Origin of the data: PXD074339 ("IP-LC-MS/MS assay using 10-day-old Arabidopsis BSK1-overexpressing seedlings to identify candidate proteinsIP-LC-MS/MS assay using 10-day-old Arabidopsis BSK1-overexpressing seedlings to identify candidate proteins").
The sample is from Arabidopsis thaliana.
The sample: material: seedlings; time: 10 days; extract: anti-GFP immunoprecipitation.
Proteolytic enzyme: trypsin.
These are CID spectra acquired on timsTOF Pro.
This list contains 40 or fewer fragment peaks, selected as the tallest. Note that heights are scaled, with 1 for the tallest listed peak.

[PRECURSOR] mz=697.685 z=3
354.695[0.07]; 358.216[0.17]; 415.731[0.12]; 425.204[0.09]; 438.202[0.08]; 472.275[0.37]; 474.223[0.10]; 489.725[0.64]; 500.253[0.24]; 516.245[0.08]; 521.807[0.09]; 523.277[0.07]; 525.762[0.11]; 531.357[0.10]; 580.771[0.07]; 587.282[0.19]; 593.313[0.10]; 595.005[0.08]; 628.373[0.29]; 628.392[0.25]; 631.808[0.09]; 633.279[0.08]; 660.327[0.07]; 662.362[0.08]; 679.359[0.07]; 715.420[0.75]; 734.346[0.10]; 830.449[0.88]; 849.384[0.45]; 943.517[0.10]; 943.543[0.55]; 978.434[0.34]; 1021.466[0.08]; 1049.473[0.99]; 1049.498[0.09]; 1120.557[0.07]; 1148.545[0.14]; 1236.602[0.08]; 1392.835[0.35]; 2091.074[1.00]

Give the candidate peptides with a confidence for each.
VRDESFDEAVLDSPEVKR - secure, 99%

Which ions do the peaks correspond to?
358.216,y6^2
415.731,y7^2
472.275,y8^2
489.725,b8^2
500.253,b4
521.807,y9^2
587.282,b5
628.373,y5
679.359,y12^2
715.420,y6
734.346,b6
830.449,y7
849.384,b7
943.517,y8
978.434,b8
1021.466,a9
1049.473,b9
1148.545,b10
2091.074,parent

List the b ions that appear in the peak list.
b4, b5, b6, b7, b8, b9 and b10.

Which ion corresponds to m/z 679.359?
Ion: y12^2. m/z: 679.359. Corresponds to the last 12 residues (DEAVLDSPEVKR), charge 2+.